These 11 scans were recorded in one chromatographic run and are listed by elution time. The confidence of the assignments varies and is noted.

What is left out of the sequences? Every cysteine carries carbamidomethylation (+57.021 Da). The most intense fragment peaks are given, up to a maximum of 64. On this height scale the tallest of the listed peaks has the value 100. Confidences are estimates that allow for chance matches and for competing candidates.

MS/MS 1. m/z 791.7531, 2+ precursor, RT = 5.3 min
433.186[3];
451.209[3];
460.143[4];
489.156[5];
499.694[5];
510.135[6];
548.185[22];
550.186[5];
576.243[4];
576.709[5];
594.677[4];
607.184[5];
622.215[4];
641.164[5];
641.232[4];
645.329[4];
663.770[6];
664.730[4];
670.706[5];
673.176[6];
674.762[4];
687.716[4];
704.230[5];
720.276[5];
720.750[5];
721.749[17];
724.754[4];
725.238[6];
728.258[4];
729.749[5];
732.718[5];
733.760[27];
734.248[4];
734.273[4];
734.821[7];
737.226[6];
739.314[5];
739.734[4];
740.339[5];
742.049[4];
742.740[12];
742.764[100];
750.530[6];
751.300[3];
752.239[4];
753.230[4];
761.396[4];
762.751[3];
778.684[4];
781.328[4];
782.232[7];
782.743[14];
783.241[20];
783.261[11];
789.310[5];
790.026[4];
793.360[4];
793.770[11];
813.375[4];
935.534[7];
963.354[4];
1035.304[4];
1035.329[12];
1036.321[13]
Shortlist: unidentified

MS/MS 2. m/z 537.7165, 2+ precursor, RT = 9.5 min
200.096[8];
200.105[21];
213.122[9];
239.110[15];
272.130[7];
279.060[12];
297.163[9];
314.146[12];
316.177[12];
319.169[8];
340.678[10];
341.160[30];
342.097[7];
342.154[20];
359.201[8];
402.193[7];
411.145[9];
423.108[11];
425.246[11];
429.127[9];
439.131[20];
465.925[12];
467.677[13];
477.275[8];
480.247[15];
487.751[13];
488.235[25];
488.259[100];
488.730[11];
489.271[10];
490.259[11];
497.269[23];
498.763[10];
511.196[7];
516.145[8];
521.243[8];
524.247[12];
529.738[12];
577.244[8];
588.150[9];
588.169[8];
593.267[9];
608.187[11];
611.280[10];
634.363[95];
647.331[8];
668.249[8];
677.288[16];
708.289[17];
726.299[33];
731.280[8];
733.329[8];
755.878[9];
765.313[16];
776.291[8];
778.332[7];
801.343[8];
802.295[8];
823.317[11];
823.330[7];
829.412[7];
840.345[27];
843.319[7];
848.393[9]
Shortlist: {"HTLGDSDNES": 0.75}
Assignments:
239.11  b2
524.25  b5
611.28  b6
726.30  b7
840.35  b8
593.27  b6-H2O
708.29  b7-H2O
823.32  b8-NH3

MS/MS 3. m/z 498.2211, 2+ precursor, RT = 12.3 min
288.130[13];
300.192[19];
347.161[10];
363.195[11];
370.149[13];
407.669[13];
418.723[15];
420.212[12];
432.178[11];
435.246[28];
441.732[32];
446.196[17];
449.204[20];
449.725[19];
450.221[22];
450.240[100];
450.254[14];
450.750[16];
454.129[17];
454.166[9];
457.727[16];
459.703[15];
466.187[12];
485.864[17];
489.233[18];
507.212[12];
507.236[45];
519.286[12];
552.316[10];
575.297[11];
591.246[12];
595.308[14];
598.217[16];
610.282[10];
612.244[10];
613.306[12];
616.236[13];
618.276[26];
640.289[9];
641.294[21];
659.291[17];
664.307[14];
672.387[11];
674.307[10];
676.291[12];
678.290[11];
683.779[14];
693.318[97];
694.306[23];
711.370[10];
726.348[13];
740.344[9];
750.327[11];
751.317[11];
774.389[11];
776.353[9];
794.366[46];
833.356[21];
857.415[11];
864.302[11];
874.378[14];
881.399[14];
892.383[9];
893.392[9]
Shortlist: {"NSTWSGESK": 0.90}
Backbone bonds with an ion: 5 of 8
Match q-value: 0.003
Assignments:
420.21  y4
507.24  y5
693.32  y6
347.16  y6++
794.37  y7
881.40  y8
489.23  y5-H2O
676.29  y6-NH3
776.35  y7-H2O
616.24  b6-NH3

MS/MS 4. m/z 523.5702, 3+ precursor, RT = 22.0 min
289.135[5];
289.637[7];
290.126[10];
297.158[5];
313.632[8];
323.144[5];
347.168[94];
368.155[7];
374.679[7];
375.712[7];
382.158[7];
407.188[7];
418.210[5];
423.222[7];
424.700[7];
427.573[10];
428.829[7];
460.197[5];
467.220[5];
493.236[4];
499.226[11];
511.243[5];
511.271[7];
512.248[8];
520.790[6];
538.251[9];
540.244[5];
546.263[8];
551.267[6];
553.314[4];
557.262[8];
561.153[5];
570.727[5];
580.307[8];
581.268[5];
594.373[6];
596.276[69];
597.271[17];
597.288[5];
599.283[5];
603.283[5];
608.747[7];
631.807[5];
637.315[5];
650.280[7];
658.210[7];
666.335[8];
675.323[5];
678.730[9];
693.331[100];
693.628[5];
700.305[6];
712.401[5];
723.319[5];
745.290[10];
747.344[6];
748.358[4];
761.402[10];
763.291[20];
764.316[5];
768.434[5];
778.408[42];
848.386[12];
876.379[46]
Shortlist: none found

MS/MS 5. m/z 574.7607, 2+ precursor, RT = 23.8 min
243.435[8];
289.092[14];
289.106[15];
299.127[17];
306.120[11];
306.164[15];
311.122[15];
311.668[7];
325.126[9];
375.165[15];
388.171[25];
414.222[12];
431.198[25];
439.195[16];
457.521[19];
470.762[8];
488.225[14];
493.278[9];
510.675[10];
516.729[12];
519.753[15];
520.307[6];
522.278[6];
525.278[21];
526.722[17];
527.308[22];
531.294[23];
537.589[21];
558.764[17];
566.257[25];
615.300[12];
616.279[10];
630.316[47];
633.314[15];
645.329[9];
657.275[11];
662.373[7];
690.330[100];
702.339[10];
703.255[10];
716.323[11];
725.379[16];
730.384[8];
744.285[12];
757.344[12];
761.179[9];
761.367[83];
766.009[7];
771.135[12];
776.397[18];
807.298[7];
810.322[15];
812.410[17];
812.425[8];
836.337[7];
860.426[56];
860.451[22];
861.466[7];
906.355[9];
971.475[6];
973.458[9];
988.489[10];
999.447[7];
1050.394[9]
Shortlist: {"CQVAGWGSQR": 0.90}
Backbone bonds with an ion: 5 of 9
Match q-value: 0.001
Assignments:
633.31  y5
690.33  y6
761.37  y7
860.43  y8
988.49  y9
289.09  b2
388.17  b3
615.30  y5-H2O
616.28  y5-NH3
971.48  y9-NH3
566.26  precursor-NH3++

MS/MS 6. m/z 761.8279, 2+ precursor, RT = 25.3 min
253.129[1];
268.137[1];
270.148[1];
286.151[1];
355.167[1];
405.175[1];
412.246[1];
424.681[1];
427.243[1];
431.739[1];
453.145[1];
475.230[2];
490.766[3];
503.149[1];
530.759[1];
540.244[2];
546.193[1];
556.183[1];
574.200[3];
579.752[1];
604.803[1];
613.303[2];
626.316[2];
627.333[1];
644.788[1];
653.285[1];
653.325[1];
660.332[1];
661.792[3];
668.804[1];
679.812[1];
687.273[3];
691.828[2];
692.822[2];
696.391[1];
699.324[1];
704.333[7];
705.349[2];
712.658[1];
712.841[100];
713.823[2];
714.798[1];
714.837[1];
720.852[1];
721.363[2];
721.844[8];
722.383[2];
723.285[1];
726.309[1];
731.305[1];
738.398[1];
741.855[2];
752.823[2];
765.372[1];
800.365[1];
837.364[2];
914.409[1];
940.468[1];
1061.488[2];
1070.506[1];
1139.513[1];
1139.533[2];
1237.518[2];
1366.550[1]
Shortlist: unidentified

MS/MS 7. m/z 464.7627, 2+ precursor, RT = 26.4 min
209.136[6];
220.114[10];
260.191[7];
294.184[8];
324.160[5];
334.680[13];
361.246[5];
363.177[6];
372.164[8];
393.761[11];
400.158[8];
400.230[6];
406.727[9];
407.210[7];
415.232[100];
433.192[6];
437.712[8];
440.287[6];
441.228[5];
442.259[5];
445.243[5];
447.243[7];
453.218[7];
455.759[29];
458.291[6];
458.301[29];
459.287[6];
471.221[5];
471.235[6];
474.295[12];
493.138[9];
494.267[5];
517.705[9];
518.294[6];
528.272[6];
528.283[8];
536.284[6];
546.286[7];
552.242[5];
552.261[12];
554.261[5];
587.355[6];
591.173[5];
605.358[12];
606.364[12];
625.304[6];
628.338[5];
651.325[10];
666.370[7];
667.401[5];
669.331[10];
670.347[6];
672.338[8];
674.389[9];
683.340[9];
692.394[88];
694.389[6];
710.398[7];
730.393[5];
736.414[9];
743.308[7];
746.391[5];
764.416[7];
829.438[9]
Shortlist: {"VHSFPTLK": 0.95}
Backbone bonds with an ion: 6 of 7
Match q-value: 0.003
Assignments:
361.25  y3
458.30  y4
605.36  y5
692.39  y6
415.23  y7++
471.24  b4
669.33  b6
440.29  y4-H2O
587.36  y5-H2O
294.18  y5-H2O++
674.39  y6-H2O
406.73  y7-NH3++
453.22  b4-H2O
651.33  b6-H2O
764.42  b7-H2O
209.14  a2
455.76  precursor-H2O++
372.16  internal-HSF

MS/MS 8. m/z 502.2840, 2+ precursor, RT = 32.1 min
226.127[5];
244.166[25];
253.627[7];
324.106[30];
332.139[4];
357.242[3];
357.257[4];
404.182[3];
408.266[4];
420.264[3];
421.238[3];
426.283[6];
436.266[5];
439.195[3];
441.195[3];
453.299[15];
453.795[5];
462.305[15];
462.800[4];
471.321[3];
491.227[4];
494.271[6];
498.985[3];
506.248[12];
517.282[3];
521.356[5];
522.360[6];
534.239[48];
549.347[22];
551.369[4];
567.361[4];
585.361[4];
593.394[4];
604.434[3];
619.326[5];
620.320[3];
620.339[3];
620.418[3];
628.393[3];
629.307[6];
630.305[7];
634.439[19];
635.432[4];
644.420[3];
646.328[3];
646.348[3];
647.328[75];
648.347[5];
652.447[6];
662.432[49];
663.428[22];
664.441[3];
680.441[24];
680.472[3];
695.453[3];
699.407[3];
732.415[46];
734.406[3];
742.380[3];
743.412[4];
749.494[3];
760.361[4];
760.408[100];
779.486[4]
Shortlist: {"RS[Phospho]PILLPK": 0.70}
Assignments:
244.17  y2
680.47  y6
324.11  b2
534.24  b4
647.33  b5
760.41  b6
749.49  y7-H3PO4
226.13  b2-H3PO4
436.27  b4-H3PO4
549.35  b5-H3PO4
630.31  b5-NH3
662.43  b6-H3PO4
506.25  a4
732.42  a6
453.30  precursor-H3PO4++
491.23  internal-S[Phospho]PIL

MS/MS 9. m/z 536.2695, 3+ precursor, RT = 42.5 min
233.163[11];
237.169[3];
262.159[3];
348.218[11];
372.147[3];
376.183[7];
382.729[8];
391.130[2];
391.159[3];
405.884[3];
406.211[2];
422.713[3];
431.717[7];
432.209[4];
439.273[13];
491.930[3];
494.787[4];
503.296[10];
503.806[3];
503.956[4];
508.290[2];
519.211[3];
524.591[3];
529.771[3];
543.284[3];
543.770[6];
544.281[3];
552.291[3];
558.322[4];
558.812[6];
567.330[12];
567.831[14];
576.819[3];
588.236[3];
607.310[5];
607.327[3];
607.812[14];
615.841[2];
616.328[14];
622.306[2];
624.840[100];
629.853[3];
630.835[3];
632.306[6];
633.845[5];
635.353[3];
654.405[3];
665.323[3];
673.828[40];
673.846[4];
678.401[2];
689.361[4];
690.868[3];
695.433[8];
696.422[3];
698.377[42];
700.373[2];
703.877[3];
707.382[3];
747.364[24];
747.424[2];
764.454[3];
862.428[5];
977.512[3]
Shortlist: no reliable match

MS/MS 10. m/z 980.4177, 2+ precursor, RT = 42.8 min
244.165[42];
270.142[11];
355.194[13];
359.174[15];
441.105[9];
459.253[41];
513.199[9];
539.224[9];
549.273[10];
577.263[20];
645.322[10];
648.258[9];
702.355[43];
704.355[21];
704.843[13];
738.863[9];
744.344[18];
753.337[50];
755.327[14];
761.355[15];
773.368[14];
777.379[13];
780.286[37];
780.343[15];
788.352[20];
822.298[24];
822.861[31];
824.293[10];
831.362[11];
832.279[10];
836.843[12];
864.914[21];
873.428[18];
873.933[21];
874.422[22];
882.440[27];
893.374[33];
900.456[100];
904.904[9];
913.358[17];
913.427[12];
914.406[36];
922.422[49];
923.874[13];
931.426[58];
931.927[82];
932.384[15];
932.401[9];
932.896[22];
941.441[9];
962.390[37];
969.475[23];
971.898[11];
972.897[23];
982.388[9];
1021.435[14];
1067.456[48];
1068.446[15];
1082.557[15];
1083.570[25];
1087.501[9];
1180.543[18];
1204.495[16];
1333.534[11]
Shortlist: no confident match

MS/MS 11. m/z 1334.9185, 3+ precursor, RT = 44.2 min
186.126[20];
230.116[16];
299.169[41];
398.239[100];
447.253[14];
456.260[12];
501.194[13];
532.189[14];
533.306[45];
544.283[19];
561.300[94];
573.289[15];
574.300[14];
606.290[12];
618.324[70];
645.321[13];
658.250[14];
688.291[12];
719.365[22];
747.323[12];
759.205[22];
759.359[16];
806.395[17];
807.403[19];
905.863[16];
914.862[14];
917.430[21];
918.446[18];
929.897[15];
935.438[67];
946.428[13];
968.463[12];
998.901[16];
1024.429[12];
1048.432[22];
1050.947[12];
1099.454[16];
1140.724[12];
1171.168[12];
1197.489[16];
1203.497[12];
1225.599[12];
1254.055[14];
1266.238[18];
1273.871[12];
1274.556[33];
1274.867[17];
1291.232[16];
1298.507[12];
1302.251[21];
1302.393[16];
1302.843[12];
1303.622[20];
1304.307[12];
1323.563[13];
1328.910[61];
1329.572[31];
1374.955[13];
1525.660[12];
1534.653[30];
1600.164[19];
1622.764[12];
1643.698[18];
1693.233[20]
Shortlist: unknown

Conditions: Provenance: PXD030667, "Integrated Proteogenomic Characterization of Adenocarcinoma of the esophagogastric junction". Sample species: Homo sapiens. Protease for the digest: trypsin. Run on autoflex.